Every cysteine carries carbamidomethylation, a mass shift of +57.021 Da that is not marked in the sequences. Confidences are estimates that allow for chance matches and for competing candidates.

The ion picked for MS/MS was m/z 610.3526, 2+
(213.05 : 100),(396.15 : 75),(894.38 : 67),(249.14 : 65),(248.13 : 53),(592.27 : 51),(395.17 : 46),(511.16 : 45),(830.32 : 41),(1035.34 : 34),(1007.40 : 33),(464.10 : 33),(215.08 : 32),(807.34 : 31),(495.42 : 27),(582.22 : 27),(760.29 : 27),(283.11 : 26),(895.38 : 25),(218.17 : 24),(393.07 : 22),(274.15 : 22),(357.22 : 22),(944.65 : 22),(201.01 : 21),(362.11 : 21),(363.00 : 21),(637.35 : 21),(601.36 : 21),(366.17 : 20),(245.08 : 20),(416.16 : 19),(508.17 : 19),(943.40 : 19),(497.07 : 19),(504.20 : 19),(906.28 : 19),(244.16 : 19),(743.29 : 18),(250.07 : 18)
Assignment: VLISGIETM(ox)IK
Assignment confidence: 99%
Chemical formula: C54H98N12O17S
Error: +1.1 ppm
Matched intensity: 32%
Bond coverage: 5 of 10
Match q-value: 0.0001
Species: Bacillus subtilis
Order taken from the database: V1-L2, G5-I6, T8-K11
Fragment annotation: b(2) 213.05 | b(4)-18 395.17 | y(9)-18^2 495.42 | y(9)^2 504.20 | y(4) 508.17 | parent-18^2 601.36 | y(5) 637.35 | y(7) 807.34 | y(8) 894.38 | y(8) iso1 895.38 | y(9) 1007.40

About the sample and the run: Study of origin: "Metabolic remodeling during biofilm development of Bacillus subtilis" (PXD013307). The analysed material came from Bacillus subtilis subsp. subtilis NCIB 3610 = ATCC 6051 = DSM 10. Sample conditions: strain: NCIB 3610; material: pellicle biofilm cells; time: 32 h. Digestion of the proteins employed trypsin. Fragmentation = HCD. Fragment tolerance: 0.5 m/z.